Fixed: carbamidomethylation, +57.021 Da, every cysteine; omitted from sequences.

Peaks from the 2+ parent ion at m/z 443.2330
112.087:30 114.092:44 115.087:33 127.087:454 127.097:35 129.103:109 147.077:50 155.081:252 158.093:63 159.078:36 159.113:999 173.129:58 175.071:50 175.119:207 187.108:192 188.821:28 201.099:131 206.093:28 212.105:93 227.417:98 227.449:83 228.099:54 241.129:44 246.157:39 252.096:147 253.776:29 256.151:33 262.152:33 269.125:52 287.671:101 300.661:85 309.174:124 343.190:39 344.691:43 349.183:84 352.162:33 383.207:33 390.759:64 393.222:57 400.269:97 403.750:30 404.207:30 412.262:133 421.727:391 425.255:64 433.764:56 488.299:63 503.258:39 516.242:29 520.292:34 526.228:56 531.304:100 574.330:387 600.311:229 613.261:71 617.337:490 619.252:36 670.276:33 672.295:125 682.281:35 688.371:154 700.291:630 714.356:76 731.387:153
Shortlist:
  GPNPK[+43.0058]SSR (high)
Formula: C35H60N14O13; Error: +5.7 ppm; Bonds covered: 6 of 7; Precursor neutral mass: 884.451 Da; Order taken from the database: G1-P2
Marked peaks: 175.119 (y1); 262.152 (y2); 349.183 (y3); 520.292 (y4); 617.337 (y5); 309.174 (y5 2+); 731.387 (y6); 155.081 (b2); 269.125 (b3); 158.093 (y1-NH3); 503.258 (y4-NH3); 600.311 (y5-NH3); 300.661 (y5-NH3 2+); 714.356 (y6-NH3); 252.096 (b3-NH3); 127.087 (a2); 241.129 (a3); 383.207 (NPK[+43.0058] internal); 112.087 (immonium R-NH3)

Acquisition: Taxon: Homo sapiens. The study identifies proteins associated with polyG intranuclear inclusions, relevant to neuronal intranuclear inclusion disease. HEK293T cells expressing nuclear-localized polyG–EGFP were lysed and the inclusions were purified by differential centrifugation and high-salt and sarcosyl washes, then analysed by proteomics. Sample details: strain: HEK293T; material: cells; genotype: nuclear polyG-EGFP overexpression; treatment: transfection with polyG-EGFP plasmid; time: 48 hours post transfection; extract: purified sarcosyl-insoluble inclusion fraction. Cleavage enzyme: trypsin. Which instrument and fragmentation? timsTOF Pro and HCD.